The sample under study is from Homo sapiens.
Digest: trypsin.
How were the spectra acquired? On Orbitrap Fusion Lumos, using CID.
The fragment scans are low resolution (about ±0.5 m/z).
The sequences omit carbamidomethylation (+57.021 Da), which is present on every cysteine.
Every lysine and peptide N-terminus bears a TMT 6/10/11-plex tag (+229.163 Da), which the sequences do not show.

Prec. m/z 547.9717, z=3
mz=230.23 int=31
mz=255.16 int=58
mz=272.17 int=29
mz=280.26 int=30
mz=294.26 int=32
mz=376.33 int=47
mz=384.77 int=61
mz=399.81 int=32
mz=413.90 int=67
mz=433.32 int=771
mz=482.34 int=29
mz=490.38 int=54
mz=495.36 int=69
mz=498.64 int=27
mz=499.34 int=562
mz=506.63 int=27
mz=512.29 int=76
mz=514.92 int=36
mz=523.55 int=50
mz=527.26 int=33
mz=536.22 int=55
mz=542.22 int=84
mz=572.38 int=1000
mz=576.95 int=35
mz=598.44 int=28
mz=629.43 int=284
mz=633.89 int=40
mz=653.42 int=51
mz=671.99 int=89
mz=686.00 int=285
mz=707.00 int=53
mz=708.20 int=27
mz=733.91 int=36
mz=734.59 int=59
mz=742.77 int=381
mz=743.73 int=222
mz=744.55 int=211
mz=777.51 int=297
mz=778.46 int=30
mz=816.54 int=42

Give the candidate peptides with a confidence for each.
KYDYDNLPR
Match confidence: 0.99

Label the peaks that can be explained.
{"255.16": "y2-NH3", "272.17": "y2", "433.32": "b3²⁺", "499.34": "y4", "514.92": "b4²⁺", "542.22": "prec-H2O³⁺", "572.38": "b5²⁺", "629.43": "b6²⁺", "686.00": "b7²⁺", "734.59": "b8²⁺", "777.51": "y6", "778.46": "y6 iso1"}

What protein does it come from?
Polypeptide N-acetylgalactosaminyltransferase 12 (GALNT12, Q8IXK2), residues 129 to 137.

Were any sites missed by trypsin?
missed=1; after K1.

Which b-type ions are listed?
b3, b4, b5, b6, b7 and b8.